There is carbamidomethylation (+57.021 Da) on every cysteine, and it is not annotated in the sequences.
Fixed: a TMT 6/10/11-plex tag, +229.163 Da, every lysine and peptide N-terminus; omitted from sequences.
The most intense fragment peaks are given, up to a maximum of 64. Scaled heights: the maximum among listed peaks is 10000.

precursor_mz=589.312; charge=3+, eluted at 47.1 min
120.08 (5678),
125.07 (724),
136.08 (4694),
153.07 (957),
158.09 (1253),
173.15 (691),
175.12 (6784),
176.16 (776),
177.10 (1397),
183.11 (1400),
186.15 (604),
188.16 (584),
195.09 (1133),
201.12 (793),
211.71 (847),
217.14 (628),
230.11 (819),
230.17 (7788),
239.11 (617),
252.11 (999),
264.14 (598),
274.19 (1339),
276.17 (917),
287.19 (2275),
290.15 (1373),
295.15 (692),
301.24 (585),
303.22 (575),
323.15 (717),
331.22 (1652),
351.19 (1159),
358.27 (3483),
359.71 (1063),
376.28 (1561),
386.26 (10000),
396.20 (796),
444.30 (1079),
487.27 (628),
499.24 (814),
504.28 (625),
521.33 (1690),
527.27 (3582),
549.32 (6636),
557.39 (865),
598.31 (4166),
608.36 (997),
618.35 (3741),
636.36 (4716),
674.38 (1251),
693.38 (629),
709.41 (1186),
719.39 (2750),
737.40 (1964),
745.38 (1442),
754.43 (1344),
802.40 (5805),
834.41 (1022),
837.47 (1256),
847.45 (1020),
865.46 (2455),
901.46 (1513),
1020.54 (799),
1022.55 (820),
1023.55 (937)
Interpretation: GVYSTQVGFAGGHTR
Reliability: confident
Modifications: only the fixed ones
Calculated monoisotopic mass: 1764.9110 Da
Intensity explained: 76%
Cleavages seen: 12 of 14
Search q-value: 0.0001
Protein: Mitochondrial peptide methionine sulfoxide reductase (Msra, Q9D6Y7)
Species: Mus musculus
Precursor neutral mass: 1764.914 Da
Identified fragments: {"immonium F": 120.08, "immonium Y": 136.08, "y1-NH3": 158.09, "y1": 175.12, "internal-GH": 195.09, "internal-TQ": 230.11, "cleaved tag": 230.17, "internal-HT": 239.11, "internal-GGH": 252.11, "y5++": 264.14, "y2": 276.17, "b1": 287.19, "internal-AGGH": 323.15, "a2": 358.27, "b2": 386.26, "y3-NH3": 396.20, "a3": 521.33, "y5": 527.27, "b3": 549.32, "y6": 598.31, "a4": 608.36, "b4-H2O": 618.35, "b4": 636.36, "a5": 709.41, "b5-H2O": 719.39, "b5": 737.40, "y7": 745.38, "y8": 802.40, "a6": 837.47, "b6-H2O": 847.45, "b6": 865.46, "y9": 901.46}

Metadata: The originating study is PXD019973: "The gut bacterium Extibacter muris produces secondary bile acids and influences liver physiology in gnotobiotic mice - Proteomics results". Species sampled: Mus musculus. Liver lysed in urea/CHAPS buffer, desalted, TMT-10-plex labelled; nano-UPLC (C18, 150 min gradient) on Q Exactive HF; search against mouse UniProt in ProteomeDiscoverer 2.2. Sample conditions: material: liver. Digestion enzyme: trypsin. Analysis was carried out on Q Exactive HF.